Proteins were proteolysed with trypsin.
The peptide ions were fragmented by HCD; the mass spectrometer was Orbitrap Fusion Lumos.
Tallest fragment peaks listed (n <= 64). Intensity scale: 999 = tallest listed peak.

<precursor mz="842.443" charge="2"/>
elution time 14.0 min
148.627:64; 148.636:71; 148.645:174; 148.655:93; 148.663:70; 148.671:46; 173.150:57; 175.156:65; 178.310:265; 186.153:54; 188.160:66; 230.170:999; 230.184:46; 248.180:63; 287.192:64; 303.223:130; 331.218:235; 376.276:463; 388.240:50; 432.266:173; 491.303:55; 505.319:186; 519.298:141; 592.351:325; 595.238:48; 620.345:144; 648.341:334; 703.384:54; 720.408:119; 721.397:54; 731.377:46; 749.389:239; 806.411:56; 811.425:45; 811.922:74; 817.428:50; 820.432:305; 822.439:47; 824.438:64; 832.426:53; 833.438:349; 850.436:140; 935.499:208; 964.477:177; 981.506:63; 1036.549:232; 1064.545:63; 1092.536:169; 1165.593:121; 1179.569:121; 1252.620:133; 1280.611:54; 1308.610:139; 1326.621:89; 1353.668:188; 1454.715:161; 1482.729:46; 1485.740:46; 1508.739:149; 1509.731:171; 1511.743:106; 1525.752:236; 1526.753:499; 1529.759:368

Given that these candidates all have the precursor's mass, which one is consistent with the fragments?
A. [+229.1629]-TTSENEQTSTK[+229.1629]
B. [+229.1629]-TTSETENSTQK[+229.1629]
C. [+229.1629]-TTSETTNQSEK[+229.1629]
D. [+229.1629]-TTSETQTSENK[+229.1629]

(C)

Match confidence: firm
Peak assignments: intact tag 230.170 | y1 376.276 | p-H2O^2+ 833.438 | b4 648.341 | y3 592.351 | b5 749.389 | b1 331.218 | y7 1036.549 | y6 935.499 | y10 1353.668 | y2 505.319 | b7 964.477 | b2 432.266 | b8 1092.536 | a4 620.345 | b3 519.298 | b6 850.436 | b10 1308.610 | y9 1252.620 | a1 303.223 | y8 1165.593 | b9 1179.569 | y4 720.408 | a8 1064.545 | a3 491.303 | a10 1280.611 | y4-NH3 703.384 | a5 721.397 | b6-H2O 832.426 | y5-NH3 817.428 | a6 822.439 | b5-H2O 731.377